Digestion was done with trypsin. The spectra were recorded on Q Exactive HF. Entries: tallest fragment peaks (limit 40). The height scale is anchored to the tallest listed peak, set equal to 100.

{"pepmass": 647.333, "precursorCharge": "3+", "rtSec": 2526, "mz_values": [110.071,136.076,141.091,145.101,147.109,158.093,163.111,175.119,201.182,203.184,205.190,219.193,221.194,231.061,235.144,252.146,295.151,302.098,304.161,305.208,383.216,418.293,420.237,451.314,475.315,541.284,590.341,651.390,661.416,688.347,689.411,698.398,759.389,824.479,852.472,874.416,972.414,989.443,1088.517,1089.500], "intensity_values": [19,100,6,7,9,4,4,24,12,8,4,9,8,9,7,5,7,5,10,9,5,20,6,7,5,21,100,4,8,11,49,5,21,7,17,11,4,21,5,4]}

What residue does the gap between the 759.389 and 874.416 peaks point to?
Peak-to-peak difference 115.027; matches aspartate (D), residue mass 115.027.

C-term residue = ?
It is arginine (R).

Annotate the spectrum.
110.071 imm H
136.076 imm Y
158.093 y1-NH3
175.119 y1
231.061 int N[+0.9840]D
295.151 y2-NH3
302.098 int N[+0.9840]DA
383.216 y3
418.293 b1
475.315 b2
541.284 y5
590.341 b3
661.416 a4
688.347 y6
689.411 b4
759.389 y7
824.479 a5
852.472 b5
874.416 y8
972.414 y9-NH3
989.443 y9
1088.517 y10

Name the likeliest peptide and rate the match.
[+304.2054]-LGDVYVN[+0.9840]DAFGTAHR (near certain)